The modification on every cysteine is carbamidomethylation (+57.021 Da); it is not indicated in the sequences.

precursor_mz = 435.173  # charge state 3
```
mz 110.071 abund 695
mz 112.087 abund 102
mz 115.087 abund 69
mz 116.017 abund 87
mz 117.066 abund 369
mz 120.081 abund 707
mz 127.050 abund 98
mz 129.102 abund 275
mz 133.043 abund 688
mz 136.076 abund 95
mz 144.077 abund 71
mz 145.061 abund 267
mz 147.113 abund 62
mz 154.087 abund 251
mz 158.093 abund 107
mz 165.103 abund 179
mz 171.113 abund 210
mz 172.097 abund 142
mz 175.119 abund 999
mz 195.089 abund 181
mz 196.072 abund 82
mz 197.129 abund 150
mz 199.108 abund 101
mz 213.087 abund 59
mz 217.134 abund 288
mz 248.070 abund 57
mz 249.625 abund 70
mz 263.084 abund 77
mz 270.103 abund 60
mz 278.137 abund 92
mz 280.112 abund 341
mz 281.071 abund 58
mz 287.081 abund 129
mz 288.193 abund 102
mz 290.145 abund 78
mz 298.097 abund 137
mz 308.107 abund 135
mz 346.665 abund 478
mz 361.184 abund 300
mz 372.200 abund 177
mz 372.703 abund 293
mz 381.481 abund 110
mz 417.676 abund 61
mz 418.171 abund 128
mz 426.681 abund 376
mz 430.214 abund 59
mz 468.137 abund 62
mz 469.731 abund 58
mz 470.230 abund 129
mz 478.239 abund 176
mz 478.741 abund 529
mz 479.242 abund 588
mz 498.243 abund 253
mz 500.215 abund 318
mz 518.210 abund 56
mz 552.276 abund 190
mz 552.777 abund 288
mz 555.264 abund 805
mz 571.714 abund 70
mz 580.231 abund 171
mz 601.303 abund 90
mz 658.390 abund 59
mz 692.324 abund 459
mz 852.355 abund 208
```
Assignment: GSCFCHGHADR - near certain, 99%
PTMs: only the fixed ones; Elemental formula: C51H74N20O17S2; Calculated mass: 1302.4982 Da; Share of listed intensity explained: 64%; Protein's organism: Homo sapiens; Neutral mass: 1302.497 Da; Termini: one end was not made by the enzyme; Order not shown by the fragments: G1-S2
What each peak is: {"175.119": "y(1)", "290.145": "y(2)", "361.184": "y(3)", "498.243": "y(4)", "249.625": "y(4)²⁺", "555.264": "y(5)", "278.137": "y(5)²⁺", "692.324": "y(6)", "346.665": "y(6)²⁺", "852.355": "y(7)", "426.681": "y(7)²⁺", "500.215": "y(8)²⁺", "580.231": "y(9)²⁺", "145.061": "b(2)", "158.093": "y(1)-NH3", "417.676": "y(7)-H2O²⁺", "418.171": "y(7)-NH3²⁺", "571.714": "y(9)-NH3²⁺", "127.050": "b(2)-H2O", "287.081": "b(3)-H2O", "117.066": "a(2)", "195.089": "int(HG)", "248.070": "int(SC)", "270.103": "int(CH-CO)", "280.112": "int(CF-CO)", "298.097": "int(CH)", "308.107": "int(CF)", "468.137": "int(CFC)", "110.071": "imm H", "112.087": "imm R-NH3", "120.081": "imm F", "133.043": "imm C(cam)"}

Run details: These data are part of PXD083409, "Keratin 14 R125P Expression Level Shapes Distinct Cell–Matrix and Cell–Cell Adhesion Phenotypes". The sample was taken from Homo sapiens. Conditions of this sample: material: integrin adhesion complexes from keratinocytes; time: 72 h culture; extract: DTBP-crosslinked integrin adhesion complex isolation, in-gel trypsin digestion. Digestion of the proteins employed trypsin. The mass spectrometer was Q Exactive HF.